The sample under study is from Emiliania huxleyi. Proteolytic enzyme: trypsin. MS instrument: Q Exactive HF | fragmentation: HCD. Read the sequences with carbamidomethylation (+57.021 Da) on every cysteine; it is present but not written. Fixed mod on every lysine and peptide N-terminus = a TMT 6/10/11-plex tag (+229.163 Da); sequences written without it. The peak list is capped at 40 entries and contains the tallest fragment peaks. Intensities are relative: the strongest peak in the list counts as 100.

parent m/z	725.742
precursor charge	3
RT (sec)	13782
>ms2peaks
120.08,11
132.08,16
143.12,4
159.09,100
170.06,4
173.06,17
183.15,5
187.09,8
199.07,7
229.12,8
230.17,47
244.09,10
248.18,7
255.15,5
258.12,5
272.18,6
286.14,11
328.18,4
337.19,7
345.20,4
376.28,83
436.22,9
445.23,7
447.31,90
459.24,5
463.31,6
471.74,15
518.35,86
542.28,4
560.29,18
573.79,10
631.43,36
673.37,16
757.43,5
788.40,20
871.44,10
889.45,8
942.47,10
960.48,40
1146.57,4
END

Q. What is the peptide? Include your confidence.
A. {"DNTLDTAWLDGLIAAK": "99%"}

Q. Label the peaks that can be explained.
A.
m/z 159.09: W immonium
m/z 173.06: int. DG
m/z 229.12: int. LD
m/z 230.17: cleaved tag
m/z 258.12: int. AW
m/z 286.14: int. LDG
m/z 345.20: b1
m/z 376.28: y1
m/z 447.31: y2
m/z 459.24: b2
m/z 518.35: y3
m/z 542.28: b3-H2O
m/z 560.29: b3
m/z 631.43: y4
m/z 673.37: b4
m/z 788.40: b5
m/z 871.44: b6-H2O
m/z 889.45: b6
m/z 942.47: b7-H2O
m/z 960.48: b7
m/z 1146.57: b8

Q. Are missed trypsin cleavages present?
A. Zero missed sites.

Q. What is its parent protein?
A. Acetyl-CoA carboxylase (EHUX00137_LOCUS42096, A0A7S3X210), residues 588 to 603; the same sequence is also encoded elsewhere (other genes: 2).